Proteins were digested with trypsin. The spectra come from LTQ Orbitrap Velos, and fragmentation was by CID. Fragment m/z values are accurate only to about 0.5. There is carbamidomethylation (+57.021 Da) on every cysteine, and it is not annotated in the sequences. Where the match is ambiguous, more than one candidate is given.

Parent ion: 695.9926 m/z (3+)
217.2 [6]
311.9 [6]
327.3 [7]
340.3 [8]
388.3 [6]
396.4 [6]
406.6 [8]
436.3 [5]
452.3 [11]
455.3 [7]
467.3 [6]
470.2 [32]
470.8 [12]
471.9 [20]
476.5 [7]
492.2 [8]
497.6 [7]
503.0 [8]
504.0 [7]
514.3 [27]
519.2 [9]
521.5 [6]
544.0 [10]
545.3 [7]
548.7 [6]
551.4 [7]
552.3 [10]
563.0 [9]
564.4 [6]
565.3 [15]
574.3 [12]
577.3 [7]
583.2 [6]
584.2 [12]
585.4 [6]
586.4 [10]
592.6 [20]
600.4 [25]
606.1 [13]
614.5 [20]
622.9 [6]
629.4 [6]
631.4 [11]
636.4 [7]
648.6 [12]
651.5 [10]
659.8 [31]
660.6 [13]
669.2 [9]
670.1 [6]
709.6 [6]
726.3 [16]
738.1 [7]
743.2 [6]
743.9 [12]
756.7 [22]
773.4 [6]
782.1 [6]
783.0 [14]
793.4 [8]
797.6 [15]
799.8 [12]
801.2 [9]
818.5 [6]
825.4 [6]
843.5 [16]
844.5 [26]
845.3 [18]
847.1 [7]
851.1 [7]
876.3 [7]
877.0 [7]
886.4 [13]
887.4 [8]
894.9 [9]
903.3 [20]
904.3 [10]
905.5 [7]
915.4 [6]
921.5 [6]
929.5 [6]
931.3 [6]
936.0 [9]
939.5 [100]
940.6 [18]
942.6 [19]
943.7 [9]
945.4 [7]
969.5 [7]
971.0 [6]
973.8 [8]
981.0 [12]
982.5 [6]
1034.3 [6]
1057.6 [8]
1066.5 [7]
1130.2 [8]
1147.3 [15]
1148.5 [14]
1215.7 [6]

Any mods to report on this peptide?
No, there is none to report.

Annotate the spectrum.
388.3 y(3)
600.4 y(5)
939.5 y(8)
470.2 y(8)++
544.0 y(9)++
592.6 y(10)++
843.5 y(14)++
936.0 y(16)++
514.3 b(5)
629.4 b(6)
903.3 b(8)
574.3 b(10)++
622.9 b(11)++
743.9 b(13)++
825.4 y(7)-NH3
921.5 y(8)-H2O
726.3 b(7)-NH3
886.4 b(8)-NH3
565.3 b(10)-H2O++
887.4 b(8)-NH3 13C
904.3 b(8) 13C
940.6 y(8) 13C

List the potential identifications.
SQANLDNCPFPNQPDLQK (confidence 99%)